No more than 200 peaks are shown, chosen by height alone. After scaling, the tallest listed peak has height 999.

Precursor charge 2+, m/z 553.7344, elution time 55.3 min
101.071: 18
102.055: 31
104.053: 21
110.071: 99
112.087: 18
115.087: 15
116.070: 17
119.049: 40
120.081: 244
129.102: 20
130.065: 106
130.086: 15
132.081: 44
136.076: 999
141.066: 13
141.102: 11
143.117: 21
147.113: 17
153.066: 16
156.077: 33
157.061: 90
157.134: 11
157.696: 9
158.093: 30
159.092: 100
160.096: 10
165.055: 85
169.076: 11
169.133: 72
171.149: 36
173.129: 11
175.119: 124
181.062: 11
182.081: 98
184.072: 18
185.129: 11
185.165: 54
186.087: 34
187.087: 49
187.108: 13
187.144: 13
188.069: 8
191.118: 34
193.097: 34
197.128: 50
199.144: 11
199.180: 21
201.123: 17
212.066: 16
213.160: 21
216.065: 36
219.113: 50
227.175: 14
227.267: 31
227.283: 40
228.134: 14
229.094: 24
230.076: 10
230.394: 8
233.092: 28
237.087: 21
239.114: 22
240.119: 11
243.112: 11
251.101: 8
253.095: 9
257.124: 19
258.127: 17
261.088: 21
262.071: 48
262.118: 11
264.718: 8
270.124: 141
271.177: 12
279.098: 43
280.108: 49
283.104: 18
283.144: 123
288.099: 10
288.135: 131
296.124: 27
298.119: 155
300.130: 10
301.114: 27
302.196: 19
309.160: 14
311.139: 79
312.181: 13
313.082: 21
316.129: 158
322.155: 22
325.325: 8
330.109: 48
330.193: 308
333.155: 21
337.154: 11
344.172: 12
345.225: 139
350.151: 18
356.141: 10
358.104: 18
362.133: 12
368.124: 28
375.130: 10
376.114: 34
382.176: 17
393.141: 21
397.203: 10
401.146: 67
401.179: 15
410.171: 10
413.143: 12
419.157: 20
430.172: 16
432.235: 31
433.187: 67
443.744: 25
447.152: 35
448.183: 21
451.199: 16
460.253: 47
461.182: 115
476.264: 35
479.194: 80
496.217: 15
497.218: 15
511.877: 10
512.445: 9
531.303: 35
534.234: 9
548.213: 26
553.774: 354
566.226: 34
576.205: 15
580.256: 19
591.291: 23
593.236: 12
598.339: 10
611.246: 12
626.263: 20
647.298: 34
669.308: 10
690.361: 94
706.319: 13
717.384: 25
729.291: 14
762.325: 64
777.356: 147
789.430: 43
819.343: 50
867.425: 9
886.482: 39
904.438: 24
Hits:
  EWYFANNY (prob. 65%)
Ion assignments:
mz,ion
182.081,y1+
296.124,y2+
410.171,y3+
316.129,b2+
479.194,b3+
626.263,b4+
279.098,y2-NH3+
393.141,y3-NH3+
611.246,y5-NH3+
298.119,b2-H2O+
461.182,b3-H2O+
102.055,a1+
288.135,a2+
451.199,a3+
300.130,int. ANN
333.155,int. FAN
382.176,int. YFA
496.217,int. YFAN
497.218,int. WYF
120.081,Imm-F
136.076,Imm-Y
159.092,Imm-W
160.096,Imm-W M+1

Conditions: The peptides result from digestion with trypsin. The peptide ions were fragmented by HCD.